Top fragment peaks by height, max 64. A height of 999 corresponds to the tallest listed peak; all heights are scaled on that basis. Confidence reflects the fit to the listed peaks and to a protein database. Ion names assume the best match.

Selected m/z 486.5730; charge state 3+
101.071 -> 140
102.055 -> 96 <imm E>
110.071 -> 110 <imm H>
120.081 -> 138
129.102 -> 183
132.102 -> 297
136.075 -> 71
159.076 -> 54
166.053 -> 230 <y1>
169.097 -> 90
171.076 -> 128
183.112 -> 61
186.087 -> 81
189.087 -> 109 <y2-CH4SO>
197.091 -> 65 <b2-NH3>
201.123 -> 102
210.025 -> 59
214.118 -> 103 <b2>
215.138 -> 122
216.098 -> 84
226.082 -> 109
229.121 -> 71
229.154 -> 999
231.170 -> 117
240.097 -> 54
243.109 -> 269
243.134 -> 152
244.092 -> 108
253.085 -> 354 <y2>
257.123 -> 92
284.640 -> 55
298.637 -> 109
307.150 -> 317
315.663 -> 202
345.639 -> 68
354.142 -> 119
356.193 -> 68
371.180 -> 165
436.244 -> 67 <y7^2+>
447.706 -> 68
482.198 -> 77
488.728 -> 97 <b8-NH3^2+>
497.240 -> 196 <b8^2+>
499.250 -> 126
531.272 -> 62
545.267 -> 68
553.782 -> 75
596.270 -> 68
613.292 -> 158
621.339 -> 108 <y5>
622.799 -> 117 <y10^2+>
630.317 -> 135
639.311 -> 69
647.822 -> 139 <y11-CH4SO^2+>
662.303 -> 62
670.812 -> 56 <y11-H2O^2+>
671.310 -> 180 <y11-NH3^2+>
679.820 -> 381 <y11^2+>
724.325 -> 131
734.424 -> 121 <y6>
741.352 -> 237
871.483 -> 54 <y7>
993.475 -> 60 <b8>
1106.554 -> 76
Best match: VNEEDHLRVISM(ox)
Reliability: 98%
Close rivals: none in contention
Modified residues: oxidation on M12
Formula: C60H100N18O22S
Calculated monoisotopic mass: 1456.6980 Da
Backbone bonds with an ion: 8 of 11
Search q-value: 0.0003
Precursor neutral mass: 1456.697 Da
Termini: one end was not made by the enzyme

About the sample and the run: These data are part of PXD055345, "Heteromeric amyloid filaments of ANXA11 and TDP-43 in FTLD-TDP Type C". This sample is of Homo sapiens origin. Recorded for this sample: material: prefrontal cortex, sarkosyl-insoluble filament extract; clinical group: FTLD-TDP type C; extract: sarkosyl-insoluble, chymotrypsin digest; fraction: 1. Digestion enzyme: chymotrypsin. The measurements used Q Exactive Plus as the mass spectrometer and HCD for fragmentation.